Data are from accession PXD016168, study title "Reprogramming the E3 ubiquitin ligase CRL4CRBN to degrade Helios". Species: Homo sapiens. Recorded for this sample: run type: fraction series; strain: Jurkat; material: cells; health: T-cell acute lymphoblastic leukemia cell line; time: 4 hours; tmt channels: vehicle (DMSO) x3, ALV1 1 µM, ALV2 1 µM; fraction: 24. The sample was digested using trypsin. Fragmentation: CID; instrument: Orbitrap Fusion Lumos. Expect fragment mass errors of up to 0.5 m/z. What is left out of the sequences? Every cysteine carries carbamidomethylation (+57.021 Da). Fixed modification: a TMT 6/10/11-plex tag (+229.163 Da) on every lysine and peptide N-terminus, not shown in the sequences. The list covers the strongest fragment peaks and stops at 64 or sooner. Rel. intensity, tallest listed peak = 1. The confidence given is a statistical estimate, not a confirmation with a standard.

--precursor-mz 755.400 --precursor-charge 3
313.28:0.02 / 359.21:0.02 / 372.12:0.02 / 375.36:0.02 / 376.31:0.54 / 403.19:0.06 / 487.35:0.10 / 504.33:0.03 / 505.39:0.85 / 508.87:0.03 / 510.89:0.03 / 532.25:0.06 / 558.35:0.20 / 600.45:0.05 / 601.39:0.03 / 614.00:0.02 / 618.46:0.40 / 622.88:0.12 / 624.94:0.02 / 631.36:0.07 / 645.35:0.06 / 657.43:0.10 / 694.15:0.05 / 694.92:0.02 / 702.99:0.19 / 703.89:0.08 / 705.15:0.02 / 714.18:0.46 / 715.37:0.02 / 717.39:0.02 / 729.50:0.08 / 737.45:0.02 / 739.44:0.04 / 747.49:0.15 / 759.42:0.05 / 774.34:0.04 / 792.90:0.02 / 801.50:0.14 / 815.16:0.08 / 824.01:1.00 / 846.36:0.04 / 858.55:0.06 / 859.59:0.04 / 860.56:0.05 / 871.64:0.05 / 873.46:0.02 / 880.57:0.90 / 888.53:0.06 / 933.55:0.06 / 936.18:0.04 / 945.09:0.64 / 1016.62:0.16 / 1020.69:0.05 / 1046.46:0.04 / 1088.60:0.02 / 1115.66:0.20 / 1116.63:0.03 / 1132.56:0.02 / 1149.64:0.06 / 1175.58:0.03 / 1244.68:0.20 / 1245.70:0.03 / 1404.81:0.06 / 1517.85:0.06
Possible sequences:
  EQNLSSQVECLELEK (confidence 0.99)
Mods: only the fixed ones
Elemental formula: C90[13C]8H164N22[15N]2O34S
Theoretical neutral mass: 2263.1772 Da
Intensity explained: 80%
Bond coverage: 11 of 14
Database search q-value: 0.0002
Species: Homo sapiens
Residues the ladder does not order: E1-Q2, N3-S5
Interpreted peaks: 376.31: y1, 487.35: b2, 505.39: y2, 508.87: b7^2+, 510.89: y6^2+, 558.35: b8^2+, 600.45: y3-H2O, 618.46: y3, 622.88: b9^2+, 624.94: y8^2+, 702.99: b10^2+, 729.50: y4-H2O, 747.49: y4, 759.42: b11^2+, 801.50: b5, 815.16: b12-H2O^2+, 824.01: b12^2+, 860.56: y5, 880.57: b13^2+, 888.53: b6, 936.18: b14-H2O^2+, 945.09: b14^2+, 1016.62: b7, 1020.69: y6, 1115.66: b8, 1116.63: b8 13C, 1149.64: y7, 1244.68: b9, 1245.70: b9 13C, 1404.81: b10, 1517.85: b11